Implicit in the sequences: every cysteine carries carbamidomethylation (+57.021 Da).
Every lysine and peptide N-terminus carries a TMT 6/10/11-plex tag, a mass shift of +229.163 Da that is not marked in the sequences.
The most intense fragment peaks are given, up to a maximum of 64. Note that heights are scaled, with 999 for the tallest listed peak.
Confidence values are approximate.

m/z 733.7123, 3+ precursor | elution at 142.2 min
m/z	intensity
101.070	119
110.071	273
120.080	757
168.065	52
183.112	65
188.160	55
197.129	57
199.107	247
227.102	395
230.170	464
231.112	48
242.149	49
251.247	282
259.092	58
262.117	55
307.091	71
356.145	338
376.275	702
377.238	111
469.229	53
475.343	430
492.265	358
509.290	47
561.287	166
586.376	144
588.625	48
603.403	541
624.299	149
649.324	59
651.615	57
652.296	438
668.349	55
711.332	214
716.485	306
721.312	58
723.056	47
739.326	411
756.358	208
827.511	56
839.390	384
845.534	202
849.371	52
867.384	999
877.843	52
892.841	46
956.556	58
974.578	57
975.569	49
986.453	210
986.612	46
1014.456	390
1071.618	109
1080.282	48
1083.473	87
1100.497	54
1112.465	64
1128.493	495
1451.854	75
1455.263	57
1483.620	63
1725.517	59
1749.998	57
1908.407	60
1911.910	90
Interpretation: FDCSQFNPEEIQVK 0.99
Mass error: +3.1 ppm; Neutral mass: 2198.115 Da; Order taken from the database: none
Peak annotations: imm Q = 101.070, imm F = 120.080, internal-PE-CO = 199.107, internal-PE = 227.102, whole tag = 230.170, internal-IQ = 242.149, internal-EE = 259.092, internal-FN = 262.117, internal-PEE = 356.145, y1 = 376.275, b1 = 377.238, internal-PEEI = 469.229, y2 = 475.343, b2 = 492.265, y3-NH3 = 586.376, y3 = 603.403, a3 = 624.299, b3 = 652.296, a4 = 711.332, y4 = 716.485, b4-H2O = 721.312, b4 = 739.326, y5-H2O = 827.511, a5 = 839.390, y5 = 845.534, b5-H2O = 849.371, b5 = 867.384, y6-H2O = 956.556, y6 = 974.578, a6 = 986.453, b6 = 1014.456, y7 = 1071.618, a7 = 1100.497, b7 = 1128.493, b10 = 1483.620

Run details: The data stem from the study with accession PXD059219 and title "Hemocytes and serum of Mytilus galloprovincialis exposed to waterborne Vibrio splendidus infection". The sample comes from Mytilus galloprovincialis. Cleaved with trypsin. Acquired on LTQ Orbitrap Elite.